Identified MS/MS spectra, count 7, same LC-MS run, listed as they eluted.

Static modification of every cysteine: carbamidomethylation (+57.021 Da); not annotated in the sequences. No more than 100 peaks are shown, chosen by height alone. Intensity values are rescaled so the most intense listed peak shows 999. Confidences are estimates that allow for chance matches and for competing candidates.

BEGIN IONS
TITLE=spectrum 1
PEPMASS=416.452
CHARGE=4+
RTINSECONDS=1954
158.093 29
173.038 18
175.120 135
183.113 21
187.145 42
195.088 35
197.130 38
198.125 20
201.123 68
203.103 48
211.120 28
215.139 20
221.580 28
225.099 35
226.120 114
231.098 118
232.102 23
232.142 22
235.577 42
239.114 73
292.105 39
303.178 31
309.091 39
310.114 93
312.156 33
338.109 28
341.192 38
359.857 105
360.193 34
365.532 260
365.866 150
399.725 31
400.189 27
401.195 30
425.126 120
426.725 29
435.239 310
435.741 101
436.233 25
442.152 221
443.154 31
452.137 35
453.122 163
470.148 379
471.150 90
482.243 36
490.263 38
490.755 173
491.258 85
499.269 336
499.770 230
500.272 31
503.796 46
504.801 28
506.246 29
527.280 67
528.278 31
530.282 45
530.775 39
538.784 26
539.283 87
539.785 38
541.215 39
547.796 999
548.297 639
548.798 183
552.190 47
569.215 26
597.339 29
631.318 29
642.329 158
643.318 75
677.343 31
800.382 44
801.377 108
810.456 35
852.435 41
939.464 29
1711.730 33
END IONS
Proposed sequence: CGDHVPQARPQNAGR
Match probability: 0.99
Also possible: n/a
Chemical formula: C66H107N27O22S
Backbone bonds with an ion: 9 of 14
Residues whose order the peaks leave open: C1-H4, P10-N12
Labelled peaks: 158.093: y(1)-17 | 175.120: y(1) | 197.130: internal-VP | 198.125: internal-PQ-28 | 226.120: internal-PQ | 232.142: y(2) | 235.577: b(4)^2+ | 303.178: y(3) | 310.114: internal-GDH | 365.532: y(10)^3+ | 365.866: y(10)^3+ iso1 | 399.725: y(7)^2+ | 400.189: y(4)-17 | 426.725: y(8)-17^2+ | 435.239: y(8)^2+ | 435.741: y(8)^2+ iso1 | 442.152: a(4) | 443.154: a(4) iso1 | 452.137: b(4)-18 | 470.148: b(4) | 471.150: b(4) iso1 | 490.755: y(9)-17^2+ | 491.258: y(9)-17^2+ iso1 | 499.269: y(9)^2+ | 499.770: y(9)^2+ iso1 | 500.272: y(9)^2+ iso2 | 539.283: y(10)-17^2+ | 539.785: y(10)-17^2+ iso1 | 547.796: y(10)^2+ | 548.297: y(10)^2+ iso1 | 548.798: y(10)^2+ iso2 | 569.215: b(5) | 642.329: y(6)

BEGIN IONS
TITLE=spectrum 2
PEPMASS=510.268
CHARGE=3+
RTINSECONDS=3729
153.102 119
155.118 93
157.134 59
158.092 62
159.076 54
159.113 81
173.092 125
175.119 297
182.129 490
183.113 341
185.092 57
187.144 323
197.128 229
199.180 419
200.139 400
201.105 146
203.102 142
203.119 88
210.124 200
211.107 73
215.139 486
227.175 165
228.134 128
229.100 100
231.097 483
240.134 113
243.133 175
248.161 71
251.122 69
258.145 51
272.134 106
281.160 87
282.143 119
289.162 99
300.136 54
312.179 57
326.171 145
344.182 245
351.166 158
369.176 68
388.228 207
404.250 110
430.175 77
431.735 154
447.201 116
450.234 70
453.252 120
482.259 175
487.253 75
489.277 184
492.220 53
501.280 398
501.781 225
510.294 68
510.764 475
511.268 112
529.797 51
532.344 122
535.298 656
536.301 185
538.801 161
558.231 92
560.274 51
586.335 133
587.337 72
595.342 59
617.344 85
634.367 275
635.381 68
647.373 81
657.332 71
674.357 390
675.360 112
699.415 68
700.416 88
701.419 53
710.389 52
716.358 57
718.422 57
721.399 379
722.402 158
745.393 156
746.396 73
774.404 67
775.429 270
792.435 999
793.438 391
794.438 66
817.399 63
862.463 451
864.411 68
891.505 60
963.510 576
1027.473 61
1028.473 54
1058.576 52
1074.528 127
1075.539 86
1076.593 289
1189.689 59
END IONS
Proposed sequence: IIPMSNQAGQSNLR
Match probability: 0.90
Also possible: n/a
Chemical formula: C63H109N21O21S
Backbone bonds with an ion: 6 of 13
Residues whose order the peaks leave open: P3-M4, S5-Q7, G9-Q10, S11-L13
Labelled peaks: 158.092: y(1)-17 | 175.119: y(1) | 199.180: a(2) | 227.175: b(2) | 489.277: y(4) | 657.332: y(6)-17 | 674.357: y(6) | 675.360: y(6) iso1 | 745.393: y(7) | 746.396: y(7) iso1 | 1074.528: y(10) | 1075.539: y(10) iso1

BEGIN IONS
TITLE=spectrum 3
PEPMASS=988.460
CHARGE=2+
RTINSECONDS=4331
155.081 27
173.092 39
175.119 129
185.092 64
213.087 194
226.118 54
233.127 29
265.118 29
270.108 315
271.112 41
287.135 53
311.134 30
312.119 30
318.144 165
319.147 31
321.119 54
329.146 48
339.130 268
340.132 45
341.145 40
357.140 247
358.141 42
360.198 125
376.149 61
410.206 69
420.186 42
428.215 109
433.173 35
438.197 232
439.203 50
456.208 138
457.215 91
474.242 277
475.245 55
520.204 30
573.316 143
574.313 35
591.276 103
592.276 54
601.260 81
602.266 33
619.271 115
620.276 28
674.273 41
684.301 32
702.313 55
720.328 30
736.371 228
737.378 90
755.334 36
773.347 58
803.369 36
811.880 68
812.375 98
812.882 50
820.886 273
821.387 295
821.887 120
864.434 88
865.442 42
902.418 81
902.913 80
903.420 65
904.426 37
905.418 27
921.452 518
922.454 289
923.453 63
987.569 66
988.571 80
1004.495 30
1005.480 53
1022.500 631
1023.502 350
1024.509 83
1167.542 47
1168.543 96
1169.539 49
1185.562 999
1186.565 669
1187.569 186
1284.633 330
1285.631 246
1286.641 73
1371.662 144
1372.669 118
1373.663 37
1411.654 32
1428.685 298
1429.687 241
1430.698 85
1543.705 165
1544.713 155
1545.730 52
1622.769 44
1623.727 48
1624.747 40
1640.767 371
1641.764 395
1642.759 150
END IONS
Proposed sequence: ATYPDGSVYTGQYVNGQR
Match probability: 0.99
Also possible: n/a
Chemical formula: C86H126N24O30
Backbone bonds with an ion: 14 of 17
Residues whose order the peaks leave open: A1-T2, Y13-V14, G16-Q17
Labelled peaks: 155.081: b(2)-18 | 173.092: b(2) | 175.119: y(1) | 185.092: internal-PD-28 | 213.087: internal-PD | 265.118: internal-TY | 270.108: internal-PDG | 271.112: internal-PDG iso1 | 287.135: internal-TGQ | 318.144: b(3)-18 | 319.147: b(3)-18 iso1 | 357.140: internal-PDGS | 358.141: internal-PDGS iso1 | 360.198: y(3) | 376.149: internal-YPD | 433.173: internal-YPDG | 456.208: internal-PDGSV | 457.215: internal-PDGSV iso1 | 474.242: y(4) | 475.245: y(4) iso1 | 619.271: internal-PDGSVY | 620.276: internal-PDGSVY iso1 | 674.273: b(7)-18 | 736.371: y(6) | 737.378: y(6) iso1 | 773.347: b(8)-18 | 811.880: y(15)-18^2+ | 812.375: y(15)-17^2+ | 812.882: y(15)-17^2+ iso1 | 820.886: y(15)^2+ | 821.387: y(15)^2+ iso1 | 821.887: y(15)^2+ iso2 | 864.434: y(7) | 865.442: y(7) iso1 | 902.418: y(16)^2+ | 902.913: y(16)^2+ iso1 | 903.420: y(16)^2+ iso2 | 921.452: y(8) | 922.454: y(8) iso1 | 923.453: y(8) iso2 | 1004.495: y(9)-18 | 1005.480: y(9)-17 | 1022.500: y(9) | 1023.502: y(9) iso1 | 1024.509: y(9) iso2 | 1167.542: y(10)-18 | 1168.543: y(10)-17 | 1169.539: y(10)-17 iso1 | 1185.562: y(10) | 1186.565: y(10) iso1 | 1187.569: y(10) iso2 | 1284.633: y(11) | 1285.631: y(11) iso1 | 1286.641: y(11) iso2 | 1371.662: y(12) | 1372.669: y(12) iso1 | 1373.663: y(12) iso2 | 1411.654: y(13)-17 | 1428.685: y(13) | 1429.687: y(13) iso1 | 1430.698: y(13) iso2 | 1543.705: y(14) | 1544.713: y(14) iso1 | 1545.730: y(14) iso2 | 1623.727: y(15)-17 | 1640.767: y(15) | 1641.764: y(15) iso1 | 1642.759: y(15) iso2

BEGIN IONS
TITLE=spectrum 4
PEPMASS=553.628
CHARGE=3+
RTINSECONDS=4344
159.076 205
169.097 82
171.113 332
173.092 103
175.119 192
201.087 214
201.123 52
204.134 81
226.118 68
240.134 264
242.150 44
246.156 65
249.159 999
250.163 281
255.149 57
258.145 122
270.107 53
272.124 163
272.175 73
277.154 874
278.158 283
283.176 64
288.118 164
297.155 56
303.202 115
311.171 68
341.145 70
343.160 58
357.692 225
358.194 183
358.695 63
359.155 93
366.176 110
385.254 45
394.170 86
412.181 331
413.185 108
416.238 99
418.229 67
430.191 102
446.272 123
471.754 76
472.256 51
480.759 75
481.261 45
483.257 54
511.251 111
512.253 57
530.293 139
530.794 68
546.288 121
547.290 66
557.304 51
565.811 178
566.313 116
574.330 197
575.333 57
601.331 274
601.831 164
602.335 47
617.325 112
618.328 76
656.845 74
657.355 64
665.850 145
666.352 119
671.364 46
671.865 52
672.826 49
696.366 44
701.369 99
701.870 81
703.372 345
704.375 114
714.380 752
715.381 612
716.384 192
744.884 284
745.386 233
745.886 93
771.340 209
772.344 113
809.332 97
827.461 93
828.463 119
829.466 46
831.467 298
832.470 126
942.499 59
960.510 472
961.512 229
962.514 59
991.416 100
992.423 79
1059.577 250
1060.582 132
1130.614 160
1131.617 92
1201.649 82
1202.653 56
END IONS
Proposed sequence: GLSAEAAVEKEQSLAR
Match probability: 0.99
Also possible: n/a
Chemical formula: C69H119N21O26
Backbone bonds with an ion: 13 of 15
Residues whose order the peaks leave open: G1-L2, S13-L14
Labelled peaks: 171.113: b(2) | 175.119: y(1) | 240.134: b(3)-18 | 242.150: internal-AAV | 246.156: y(2) | 258.145: b(3) | 270.107: internal-SAE-18 | 272.124: internal-AEA | 288.118: internal-SAE | 311.171: b(4)-18 | 343.160: internal-AEAA | 359.155: internal-SAEA | 416.238: y(7)^2+ | 446.272: y(4) | 471.754: y(8)-18^2+ | 472.256: y(8)-18^2+ iso1 | 480.759: y(8)^2+ | 481.261: y(8)^2+ iso1 | 511.251: b(6)-18 | 512.253: b(6)-18 iso1 | 530.293: y(9)^2+ | 530.794: y(9)^2+ iso1 | 557.304: y(5)-17 | 565.811: y(10)^2+ | 566.313: y(10)^2+ iso1 | 574.330: y(5) | 575.333: y(5) iso1 | 601.331: y(11)^2+ | 601.831: y(11)^2+ iso1 | 602.335: y(11)^2+ iso2 | 656.845: y(12)-18^2+ | 665.850: y(12)^2+ | 666.352: y(12)^2+ iso1 | 701.369: y(13)^2+ | 701.870: y(13)^2+ iso1 | 703.372: y(6) | 704.375: y(6) iso1 | 744.884: y(14)^2+ | 745.386: y(14)^2+ iso1 | 745.886: y(14)^2+ iso2 | 831.467: y(7) | 832.470: y(7) iso1 | 942.499: y(8)-18 | 960.510: y(8) | 961.512: y(8) iso1 | 962.514: y(8) iso2 | 1059.577: y(9) | 1060.582: y(9) iso1 | 1130.614: y(10) | 1131.617: y(10) iso1 | 1201.649: y(11) | 1202.653: y(11) iso1

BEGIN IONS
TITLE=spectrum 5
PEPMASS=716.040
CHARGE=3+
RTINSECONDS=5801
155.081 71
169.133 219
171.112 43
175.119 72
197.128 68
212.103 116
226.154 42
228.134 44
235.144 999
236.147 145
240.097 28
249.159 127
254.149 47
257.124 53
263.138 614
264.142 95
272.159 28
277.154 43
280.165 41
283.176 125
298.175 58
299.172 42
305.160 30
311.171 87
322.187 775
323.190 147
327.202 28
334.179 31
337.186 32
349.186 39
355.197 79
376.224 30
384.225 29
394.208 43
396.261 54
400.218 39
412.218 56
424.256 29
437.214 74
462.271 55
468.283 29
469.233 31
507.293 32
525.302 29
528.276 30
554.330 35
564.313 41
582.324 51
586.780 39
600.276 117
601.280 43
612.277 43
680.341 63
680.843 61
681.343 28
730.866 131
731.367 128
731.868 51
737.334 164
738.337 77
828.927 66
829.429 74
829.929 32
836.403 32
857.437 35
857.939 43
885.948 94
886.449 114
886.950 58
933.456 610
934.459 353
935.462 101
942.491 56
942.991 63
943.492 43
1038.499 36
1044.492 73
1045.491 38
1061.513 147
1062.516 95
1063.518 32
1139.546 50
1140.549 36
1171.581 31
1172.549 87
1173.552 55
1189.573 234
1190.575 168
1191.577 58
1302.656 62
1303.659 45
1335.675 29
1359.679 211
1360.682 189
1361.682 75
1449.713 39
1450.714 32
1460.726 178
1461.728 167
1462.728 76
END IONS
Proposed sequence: VYLGGPVTGIQQPVHYDFR
Match probability: 0.99
Also possible: n/a
Chemical formula: C100H148N26O27
Backbone bonds with an ion: 16 of 18
Residues whose order the peaks leave open: V1-Y2, P6-V7
Labelled peaks: 155.081: internal-GP | 169.133: internal-PV-28 | 171.112: internal-LG | 175.119: y(1) | 197.128: internal-PV | 212.103: internal-GGP | 228.134: internal-LGG | 235.144: a(2) | 236.147: a(2) iso1 | 249.159: internal-YL-28 | 254.149: internal-GPV | 257.124: internal-QQ | 263.138: b(2) | 264.142: b(2) iso1 | 272.159: internal-TGI | 277.154: internal-YL | 280.165: internal-PVT-18 | 298.175: internal-PVT | 299.172: internal-GIQ | 305.160: y(2)-17 | 311.171: internal-GGPV | 322.187: y(2) | 323.190: y(2) iso1 | 355.197: internal-GPVT | 376.224: b(3) | 400.218: internal-TGIQ | 437.214: y(3) | 468.283: internal-PVTGI | 586.780: y(9)-17^2+ | 600.276: y(4) | 601.280: y(4) iso1 | 612.277: internal-PVHYD | 680.341: y(11)^2+ | 680.843: y(11)^2+ iso1 | 681.343: y(11)^2+ iso2 | 730.866: y(12)^2+ | 731.367: y(12)^2+ iso1 | 731.868: y(12)^2+ iso2 | 737.334: y(5) | 738.337: y(5) iso1 | 828.927: y(14)^2+ | 829.429: y(14)^2+ iso1 | 829.929: y(14)^2+ iso2 | 836.403: y(6) | 857.437: y(15)^2+ | 857.939: y(15)^2+ iso1 | 885.948: y(16)^2+ | 886.449: y(16)^2+ iso1 | 886.950: y(16)^2+ iso2 | 933.456: y(7) | 934.459: y(7) iso1 | 935.462: y(7) iso2 | 942.491: y(17)^2+ | 942.991: y(17)^2+ iso1 | 943.492: y(17)^2+ iso2 | 1044.492: y(8)-17 | 1045.491: y(8)-17 iso1 | 1061.513: y(8) | 1062.516: y(8) iso1 | 1063.518: y(8) iso2 | 1172.549: y(9)-17 | 1173.552: y(9)-17 iso1 | 1189.573: y(9) | 1190.575: y(9) iso1 | 1191.577: y(9) iso2 | 1302.656: y(10) | 1303.659: y(10) iso1 | 1359.679: y(11) | 1360.682: y(11) iso1 | 1361.682: y(11) iso2 | 1460.726: y(12) | 1461.728: y(12) iso1 | 1462.728: y(12) iso2

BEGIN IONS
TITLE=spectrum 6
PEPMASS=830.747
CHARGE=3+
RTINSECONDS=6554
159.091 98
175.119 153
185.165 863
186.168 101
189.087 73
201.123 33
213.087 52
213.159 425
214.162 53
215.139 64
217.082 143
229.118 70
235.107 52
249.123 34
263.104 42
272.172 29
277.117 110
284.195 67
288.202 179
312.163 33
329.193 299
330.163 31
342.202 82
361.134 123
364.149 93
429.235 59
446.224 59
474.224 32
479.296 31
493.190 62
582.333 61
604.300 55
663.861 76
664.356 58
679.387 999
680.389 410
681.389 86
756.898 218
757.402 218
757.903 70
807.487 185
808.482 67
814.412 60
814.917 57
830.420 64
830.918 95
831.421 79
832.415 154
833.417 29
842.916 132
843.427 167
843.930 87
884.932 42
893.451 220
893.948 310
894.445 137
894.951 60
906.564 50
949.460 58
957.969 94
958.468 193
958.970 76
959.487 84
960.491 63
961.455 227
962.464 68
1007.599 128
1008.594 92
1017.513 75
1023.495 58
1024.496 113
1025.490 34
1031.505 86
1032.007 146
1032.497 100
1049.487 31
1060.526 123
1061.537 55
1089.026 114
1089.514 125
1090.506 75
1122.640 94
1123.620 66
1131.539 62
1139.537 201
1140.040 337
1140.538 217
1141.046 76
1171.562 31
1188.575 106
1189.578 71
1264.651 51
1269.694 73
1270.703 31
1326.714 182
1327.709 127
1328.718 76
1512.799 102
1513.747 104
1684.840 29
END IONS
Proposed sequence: VITDFETGDWGFDTVKPGPVPGR
Match probability: 0.99
Also possible: n/a
Chemical formula: C114H168N28O35
Backbone bonds with an ion: 16 of 22
Residues whose order the peaks leave open: V1-I2, F12-D13, T14-V15, G18-V20, P21-G22
Labelled peaks: 159.091: immonium W | 175.119: y(1) | 185.165: a(2) | 186.168: a(2) iso1 | 189.087: internal-TD-28 | 201.123: internal-TV | 213.159: b(2) | 214.162: b(2) iso1 | 215.139: internal-IT | 217.082: internal-TD | 235.107: internal-DF-28 | 249.123: internal-FE-28 | 263.104: internal-DF | 277.117: internal-FE | 312.163: y(3)-17 | 329.193: y(3) | 330.163: internal-ITD | 364.149: internal-TDF | 429.235: b(4) | 493.190: internal-TDFE | 582.333: y(6) | 663.861: y(13)^2+ | 679.387: y(7) | 680.389: y(7) iso1 | 681.389: y(7) iso2 | 756.898: y(14)^2+ | 757.402: y(14)^2+ iso1 | 757.903: y(14)^2+ iso2 | 807.487: y(8) | 814.412: y(15)^2+ | 814.917: y(15)^2+ iso1 | 842.916: y(16)^2+ | 884.932: y(17)-17^2+ | 893.451: y(17)^2+ | 893.948: y(17)^2+ iso1 | 894.445: y(17)^2+ iso2 | 894.951: y(17)^2+ iso3 | 949.460: y(18)-17^2+ | 957.969: y(18)^2+ | 958.468: y(18)^2+ iso1 | 958.970: y(18)^2+ iso2 | 1007.599: y(10) | 1008.594: y(10) iso1 | 1031.505: y(19)^2+ | 1032.007: y(19)^2+ iso1 | 1089.026: y(20)^2+ | 1139.537: y(21)^2+ | 1140.040: y(21)^2+ iso1 | 1140.538: y(21)^2+ iso2 | 1141.046: y(21)^2+ iso3 | 1269.694: y(12) | 1270.703: y(12) iso1 | 1326.714: y(13) | 1327.709: y(13) iso1 | 1328.718: y(13) iso2 | 1512.799: y(14) | 1684.840: y(16)

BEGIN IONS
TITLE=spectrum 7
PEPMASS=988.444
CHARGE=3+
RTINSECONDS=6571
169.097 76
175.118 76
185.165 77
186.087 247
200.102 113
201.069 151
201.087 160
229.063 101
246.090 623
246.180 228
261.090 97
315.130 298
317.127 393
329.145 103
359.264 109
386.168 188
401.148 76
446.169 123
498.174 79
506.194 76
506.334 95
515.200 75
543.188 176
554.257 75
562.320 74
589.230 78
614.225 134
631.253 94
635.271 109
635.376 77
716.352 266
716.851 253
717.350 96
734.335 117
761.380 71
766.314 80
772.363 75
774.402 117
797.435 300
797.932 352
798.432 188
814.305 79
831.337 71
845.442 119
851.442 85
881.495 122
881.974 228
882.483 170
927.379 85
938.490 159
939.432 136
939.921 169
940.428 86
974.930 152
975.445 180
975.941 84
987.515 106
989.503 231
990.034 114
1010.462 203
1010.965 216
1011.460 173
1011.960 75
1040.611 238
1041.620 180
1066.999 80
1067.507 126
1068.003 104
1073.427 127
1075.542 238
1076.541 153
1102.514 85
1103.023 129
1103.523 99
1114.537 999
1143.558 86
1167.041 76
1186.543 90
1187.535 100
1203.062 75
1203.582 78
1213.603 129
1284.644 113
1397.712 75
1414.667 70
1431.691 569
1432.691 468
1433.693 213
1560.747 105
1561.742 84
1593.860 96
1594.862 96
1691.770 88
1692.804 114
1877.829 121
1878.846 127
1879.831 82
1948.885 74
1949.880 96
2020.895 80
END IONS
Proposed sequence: MNAENAEAIAAGEMEPMQHSSEEFIVK
Match probability: 0.99
Also possible: n/a
Chemical formula: C124H195N33O45S3
Backbone bonds with an ion: 20 of 26
Residues whose order the peaks leave open: M1-N2, N5-A6, G12-E13, P16-M17, S21-E22, V26-K27
Labelled peaks: 186.087: internal-NA | 200.102: internal-AAG | 201.087: internal-AE | 229.063: b(2)-17 | 246.090: b(2) | 246.180: y(2) | 261.090: internal-EM | 315.130: internal-NAE | 317.127: b(3) | 329.145: internal-AAGE | 359.264: y(3) | 386.168: internal-AENA | 446.169: b(4) | 506.334: y(4) | 543.188: b(5)-17 | 614.225: b(6)-17 | 631.253: b(6) | 635.376: y(5) | 716.352: y(12)^2+ | 716.851: y(12)^2+ iso1 | 717.350: y(12)^2+ iso2 | 772.363: y(13)-17^2+ | 814.305: b(8)-17 | 831.337: b(8) | 851.442: y(7) | 927.379: b(9)-17 | 938.490: y(8) | 939.432: y(16)^2+ | 974.930: y(17)^2+ | 1010.462: y(18)^2+ | 1010.965: y(18)^2+ iso1 | 1011.460: y(18)^2+ iso2 | 1011.960: y(18)^2+ iso3 | 1066.999: y(19)^2+ | 1067.507: y(19)^2+ iso1 | 1068.003: y(19)^2+ iso2 | 1075.542: y(9) | 1076.541: y(9) iso1 | 1102.514: y(20)^2+ | 1103.023: y(20)^2+ iso1 | 1103.523: y(20)^2+ iso2 | 1167.041: y(21)^2+ | 1203.582: y(10) | 1414.667: y(12)-17 | 1431.691: y(12) | 1432.691: y(12) iso1 | 1433.693: y(12) iso2 | 1560.747: y(13) | 1561.742: y(13) iso1 | 1691.770: y(14) | 1877.829: y(16) | 1878.846: y(16) iso1 | 1948.885: y(17) | 1949.880: y(17) iso1

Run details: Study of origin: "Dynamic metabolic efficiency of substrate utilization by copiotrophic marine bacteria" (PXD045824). Species listed for the study: Alteromonas macleodii and Ruegeria pomeroyi DSS-3. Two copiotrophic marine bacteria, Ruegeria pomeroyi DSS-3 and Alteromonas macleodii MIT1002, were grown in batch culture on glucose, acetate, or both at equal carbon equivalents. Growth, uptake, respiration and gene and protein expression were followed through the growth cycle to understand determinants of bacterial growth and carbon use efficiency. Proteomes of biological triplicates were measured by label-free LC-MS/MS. Sample details: strain: DSS-3; material: cells; medium: acetate. Proteins were cut into peptides with trypsin. Instrument: Orbitrap Fusion.